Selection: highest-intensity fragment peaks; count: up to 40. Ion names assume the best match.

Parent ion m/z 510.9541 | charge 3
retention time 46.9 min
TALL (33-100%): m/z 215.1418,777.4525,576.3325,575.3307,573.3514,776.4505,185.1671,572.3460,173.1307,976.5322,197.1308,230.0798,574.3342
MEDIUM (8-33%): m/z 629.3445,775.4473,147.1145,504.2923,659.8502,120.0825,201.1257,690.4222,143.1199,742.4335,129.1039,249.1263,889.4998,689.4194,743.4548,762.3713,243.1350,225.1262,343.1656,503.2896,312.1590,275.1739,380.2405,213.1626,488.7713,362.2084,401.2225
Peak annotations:
120.0825,immonium F
129.1039,y(1)-H2O
147.1145,y(1)
185.1671,a(2)
213.1626,b(2)
343.1656,internal LDN
488.7713,y(9)^2+
629.3445,y(6)
659.8502,y(12)^2+
742.4335,y(7)
889.4998,y(8)
976.5322,y(9)
Hits:
* VLDNISFIGRPGDK - 90%
Theoretical neutral mass: 1529.8202 Da | Precursor mass error: +13.2 ppm | Matched intensity: 23% | Backbone bonds with an ion: 6 of 13 | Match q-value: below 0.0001 | Organism: Leuconostoc gelidum

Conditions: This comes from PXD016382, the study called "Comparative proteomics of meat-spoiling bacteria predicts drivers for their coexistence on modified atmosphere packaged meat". Conditions of this sample: material: bacterial cells; medium: meat simulation medium; time: exponential growth phase. Peptides were generated by digestion with trypsin. Spectra were acquired by HCD fragmentation; the instrument was Q Exactive HF-X.